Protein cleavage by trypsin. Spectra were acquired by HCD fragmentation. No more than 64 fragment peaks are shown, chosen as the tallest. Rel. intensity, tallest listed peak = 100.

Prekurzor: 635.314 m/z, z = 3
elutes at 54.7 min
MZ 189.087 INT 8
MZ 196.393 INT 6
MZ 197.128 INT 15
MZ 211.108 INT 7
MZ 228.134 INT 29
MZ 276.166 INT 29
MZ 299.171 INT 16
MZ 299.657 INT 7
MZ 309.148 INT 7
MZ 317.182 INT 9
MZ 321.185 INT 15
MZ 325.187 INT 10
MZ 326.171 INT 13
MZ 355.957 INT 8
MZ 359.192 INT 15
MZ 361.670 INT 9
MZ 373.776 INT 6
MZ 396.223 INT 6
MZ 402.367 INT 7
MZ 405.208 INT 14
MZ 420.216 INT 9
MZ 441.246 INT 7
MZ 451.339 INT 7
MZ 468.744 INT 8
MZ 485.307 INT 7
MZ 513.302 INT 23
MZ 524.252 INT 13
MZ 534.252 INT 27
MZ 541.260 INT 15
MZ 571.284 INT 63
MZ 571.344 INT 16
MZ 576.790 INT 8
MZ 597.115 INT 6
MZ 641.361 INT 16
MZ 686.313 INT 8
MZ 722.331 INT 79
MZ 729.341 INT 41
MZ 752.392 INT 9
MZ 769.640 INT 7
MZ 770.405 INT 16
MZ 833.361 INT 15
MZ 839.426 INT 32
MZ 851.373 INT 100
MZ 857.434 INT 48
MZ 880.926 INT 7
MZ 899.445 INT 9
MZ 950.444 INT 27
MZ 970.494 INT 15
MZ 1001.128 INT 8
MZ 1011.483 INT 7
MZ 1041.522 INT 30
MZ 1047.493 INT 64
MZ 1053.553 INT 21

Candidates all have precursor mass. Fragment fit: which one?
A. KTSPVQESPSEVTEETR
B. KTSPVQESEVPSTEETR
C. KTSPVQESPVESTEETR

C, which is KTSPVQESPVESTEETR. Tally of matched b and y ions: 13 for A, 13 for B and 16 for C.

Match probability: 99%
Identified fragments: 189.087: int(TS); 197.128: int(PV); 276.166: y2; 299.171: b3-H2O; 309.148: y5-H2O++; 317.182: b3; 321.185: b6++; 325.187: int(PVQ); 326.171: int(PVE); 361.670: y6++; 396.223: b4-H2O; 405.208: y3; 420.216: b8-H2O++; 468.744: b9-H2O++; 485.307: a5; 513.302: b5; 524.252: y9++; 534.252: y4; 541.260: int(PVQES); 641.361: b6; 722.331: y6; 752.392: b7-H2O; 770.405: b7; 833.361: y7-H2O; 839.426: b8-H2O; 851.373: y7; 857.434: b8; 950.444: y8; 1047.493: y9; 1053.553: b10
Likely interfering peptide: VQAAAVPDASPDK, 2+, precursor 634.83. Ions: 228.134: b2; 359.192: y3; 441.246: b5; 729.341: y7; 899.445: y9; 1041.522: y11